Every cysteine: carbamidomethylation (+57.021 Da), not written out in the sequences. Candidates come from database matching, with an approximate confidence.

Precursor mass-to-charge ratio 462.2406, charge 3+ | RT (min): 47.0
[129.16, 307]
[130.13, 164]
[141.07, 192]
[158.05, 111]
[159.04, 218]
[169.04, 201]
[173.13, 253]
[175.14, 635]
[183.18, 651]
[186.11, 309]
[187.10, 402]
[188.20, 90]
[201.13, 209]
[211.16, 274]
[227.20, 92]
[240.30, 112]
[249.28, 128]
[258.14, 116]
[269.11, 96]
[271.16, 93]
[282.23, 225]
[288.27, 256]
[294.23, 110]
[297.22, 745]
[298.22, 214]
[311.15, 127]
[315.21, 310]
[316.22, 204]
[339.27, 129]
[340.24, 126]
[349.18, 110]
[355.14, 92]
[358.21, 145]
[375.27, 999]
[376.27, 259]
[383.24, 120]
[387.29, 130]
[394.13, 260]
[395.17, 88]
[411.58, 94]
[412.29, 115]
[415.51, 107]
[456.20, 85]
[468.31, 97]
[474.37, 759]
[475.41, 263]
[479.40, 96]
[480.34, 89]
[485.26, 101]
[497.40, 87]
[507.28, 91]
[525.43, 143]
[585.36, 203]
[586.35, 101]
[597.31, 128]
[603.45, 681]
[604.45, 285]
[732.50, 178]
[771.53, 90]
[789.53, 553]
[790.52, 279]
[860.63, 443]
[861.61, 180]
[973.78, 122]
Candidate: EGQPLAGEEVSIR, confident
Mods: none | Monoisotopic mass: 1383.6994 Da | Precursor error: +0.4 ppm | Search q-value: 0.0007
Peak labels:
175.14	y1+
288.27	y2+
375.27	y3+
474.37	y4+
603.45	y5+
732.50	y6+
789.53	y7+
860.63	y8+
187.10	b2+
315.21	b3+
412.29	b4+
525.43	b5+
585.36	y5-H2O+
297.22	b3-H2O+
507.28	b5-H2O+
376.27	y3+ iso1
475.41	y4+ iso1
604.45	y5+ iso1
790.52	y7+ iso1
861.61	y8+ iso1

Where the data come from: Sample origin: Homo sapiens. Sample details: material: endomyocardial biopsy, amyloid-rich microdissected area; clinical group: cardiac amyloidosis; extract: S-Trap tryptic digest. Digest: trypsin. The instrument in this experiment was Orbitrap Fusion; ions were fragmented by HCD. MS2 resolution: low (0.5 m/z tolerance).